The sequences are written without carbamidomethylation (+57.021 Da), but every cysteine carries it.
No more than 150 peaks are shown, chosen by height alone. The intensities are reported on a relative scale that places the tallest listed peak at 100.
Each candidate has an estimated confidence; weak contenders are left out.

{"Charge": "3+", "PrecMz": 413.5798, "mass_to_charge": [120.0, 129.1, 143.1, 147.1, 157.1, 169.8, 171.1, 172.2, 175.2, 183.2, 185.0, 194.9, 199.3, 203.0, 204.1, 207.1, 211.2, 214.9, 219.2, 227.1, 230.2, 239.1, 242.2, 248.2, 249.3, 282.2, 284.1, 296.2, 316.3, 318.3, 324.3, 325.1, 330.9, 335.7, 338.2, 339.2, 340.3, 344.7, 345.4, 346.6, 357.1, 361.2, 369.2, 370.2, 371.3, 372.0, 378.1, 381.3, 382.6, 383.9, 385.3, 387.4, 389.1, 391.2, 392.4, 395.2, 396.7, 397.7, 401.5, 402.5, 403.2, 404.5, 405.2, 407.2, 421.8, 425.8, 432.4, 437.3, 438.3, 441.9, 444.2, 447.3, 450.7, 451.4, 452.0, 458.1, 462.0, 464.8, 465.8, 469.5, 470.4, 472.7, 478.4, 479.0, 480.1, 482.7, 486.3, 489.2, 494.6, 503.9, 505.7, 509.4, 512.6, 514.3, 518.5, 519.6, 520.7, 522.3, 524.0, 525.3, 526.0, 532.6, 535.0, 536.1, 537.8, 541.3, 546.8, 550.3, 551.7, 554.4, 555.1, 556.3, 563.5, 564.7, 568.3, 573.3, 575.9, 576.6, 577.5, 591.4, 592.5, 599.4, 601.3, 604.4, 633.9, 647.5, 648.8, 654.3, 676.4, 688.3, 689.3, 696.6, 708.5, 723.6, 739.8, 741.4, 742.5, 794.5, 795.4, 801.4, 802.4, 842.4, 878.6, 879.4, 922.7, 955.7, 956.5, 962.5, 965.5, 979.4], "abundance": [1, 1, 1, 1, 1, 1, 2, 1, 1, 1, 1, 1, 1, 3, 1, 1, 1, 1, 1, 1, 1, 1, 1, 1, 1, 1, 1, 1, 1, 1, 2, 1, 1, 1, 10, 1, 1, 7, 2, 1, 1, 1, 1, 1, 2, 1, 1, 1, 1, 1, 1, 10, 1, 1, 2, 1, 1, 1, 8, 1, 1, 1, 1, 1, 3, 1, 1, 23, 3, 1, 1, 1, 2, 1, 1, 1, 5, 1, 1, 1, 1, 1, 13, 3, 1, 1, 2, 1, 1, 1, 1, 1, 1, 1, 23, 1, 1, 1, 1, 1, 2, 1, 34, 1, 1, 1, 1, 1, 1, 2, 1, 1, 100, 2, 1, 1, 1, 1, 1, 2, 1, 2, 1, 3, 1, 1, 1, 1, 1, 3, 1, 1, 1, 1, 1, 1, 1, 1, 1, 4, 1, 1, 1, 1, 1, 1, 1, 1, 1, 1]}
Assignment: IGLLTHGWITK
Conf.: 0.99
Mods: none
Intensity explained: 46%
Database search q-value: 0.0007
Measured neutral mass: 1237.718 Da
Residues the ladder does not order: T5-H6, G7-K11
Assignments: y5 at 604.4; y7(2+) at 421.8; y8(2+) at 478.4; y9(2+) at 535.0; y10(2+) at 563.5

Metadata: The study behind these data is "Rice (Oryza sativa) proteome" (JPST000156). The sample originates from Oryza sativa. Shotgun proteogenomics of undifferentiated cultured rice cells to build a proteome database that maps peptides to the rice genome and finds novel gene features. Tryptic digests were analysed unfractionated or after strong cation exchange or isoelectric focusing fractionation. Recorded for this sample: material: undifferentiated cultured cells; extract: tryptic digest. Digestion: trypsin. Acquisition was done on LTQ Orbitrap. Fragments were measured at unit resolution, so match them within 0.5 m/z.